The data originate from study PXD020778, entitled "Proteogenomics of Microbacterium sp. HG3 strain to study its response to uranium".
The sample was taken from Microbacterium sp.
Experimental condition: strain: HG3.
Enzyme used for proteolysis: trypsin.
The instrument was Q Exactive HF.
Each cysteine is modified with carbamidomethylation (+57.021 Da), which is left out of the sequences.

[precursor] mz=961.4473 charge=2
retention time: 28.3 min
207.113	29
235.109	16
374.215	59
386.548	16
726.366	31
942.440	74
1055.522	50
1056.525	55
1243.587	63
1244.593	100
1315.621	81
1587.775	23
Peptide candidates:
- SFTGSQAGMITDSQHGAAR (confidence 90%)
Calculated mass: 1920.8748 Da; Precursor mass error: +2.7 ppm; Intensity explained: 63%; Bonds covered: 6 of 18; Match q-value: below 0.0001; Source protein: Aspartate kinase (NMQ05_13965, A0ACD4B3Z8); Protein positions: 94-112; Measured neutral mass: 1920.880 Da; Order taken from the database: S1-F2, T3-A7, G8-M9, T11-D12, S13-H15, G16-R19
Peak assignments:
207.113	29 <a2>
235.109	16 <b2>
374.215	59 <y4>
386.548	16 <?>
726.366	31 <y7>
942.440	74 <y9>
1055.522	50 <y10>
1056.525	55 <y10+i>
1243.587	63 <y12>
1244.593	100 <?>
1315.621	81 <?>
1587.775	23 <?>